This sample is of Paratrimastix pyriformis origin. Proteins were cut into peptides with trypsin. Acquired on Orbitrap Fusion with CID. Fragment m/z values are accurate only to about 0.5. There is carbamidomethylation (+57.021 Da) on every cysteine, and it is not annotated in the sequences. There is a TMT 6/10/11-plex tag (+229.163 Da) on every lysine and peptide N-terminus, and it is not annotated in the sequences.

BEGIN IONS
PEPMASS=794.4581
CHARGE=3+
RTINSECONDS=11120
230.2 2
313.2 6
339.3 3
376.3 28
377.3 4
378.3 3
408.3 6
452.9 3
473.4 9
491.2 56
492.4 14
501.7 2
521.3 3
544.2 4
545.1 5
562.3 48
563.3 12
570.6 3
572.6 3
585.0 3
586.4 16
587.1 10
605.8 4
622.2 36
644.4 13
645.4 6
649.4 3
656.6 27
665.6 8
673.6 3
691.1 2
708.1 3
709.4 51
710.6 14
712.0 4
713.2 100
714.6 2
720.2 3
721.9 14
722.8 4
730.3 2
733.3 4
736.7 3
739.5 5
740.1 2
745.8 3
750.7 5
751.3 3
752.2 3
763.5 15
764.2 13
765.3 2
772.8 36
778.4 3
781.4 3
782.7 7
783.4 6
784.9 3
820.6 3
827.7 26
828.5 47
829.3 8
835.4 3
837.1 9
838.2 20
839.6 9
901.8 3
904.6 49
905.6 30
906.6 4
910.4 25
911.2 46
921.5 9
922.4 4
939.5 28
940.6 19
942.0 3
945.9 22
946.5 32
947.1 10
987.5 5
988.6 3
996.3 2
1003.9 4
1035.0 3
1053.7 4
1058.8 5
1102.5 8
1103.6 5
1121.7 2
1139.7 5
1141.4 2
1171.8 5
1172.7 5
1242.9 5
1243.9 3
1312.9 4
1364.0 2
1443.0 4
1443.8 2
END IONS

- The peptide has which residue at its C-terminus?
  Lysine (K)

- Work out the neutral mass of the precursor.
  Result 2380.352 Da; calc: (m/z − 1.00728) × 3.

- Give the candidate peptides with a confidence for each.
  AMLVFLPGIASITEFADK [very high, 99%]

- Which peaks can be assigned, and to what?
  376.3: y1, 491.2: y2, 562.3: y3, 709.4: y4, 939.5: y6, 1139.7: y8, 605.8: y9^2+, 691.1: y11^2+, 739.5: y12^2+, 644.4: b4, 904.6: b6, 1171.8: b9, 586.4: b9^2+, 622.2: b10^2+, 1443.0: b12, 721.9: b12^2+, 772.8: b13^2+, 837.1: b14^2+, 946.5: b16^2+, 473.4: y2-H2O, 921.5: y6-H2O, 1121.7: y8-H2O, 656.6: b11-H2O^2+, 713.2: b12-H2O^2+, 763.5: a5 or b13-H2O^2+, 377.3: y1 iso1, 492.4: y2 iso1, 563.3: y3 iso1, 645.4: b4 iso1, 710.6: y4 iso1, 905.6: b6 iso1, 922.4: y6-H2O iso1, 940.6: y6 iso1, 1443.8: b12 iso1

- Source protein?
  ATP-dependent RNA helicase TDRD9 (PAPYR_10848, A0ABQ8U524), residues 391 to 408.

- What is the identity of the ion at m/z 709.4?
  m/z 709.4 is due to y4, that is, the last 4 residues (FADK), charge 1+.

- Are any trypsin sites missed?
  Zero.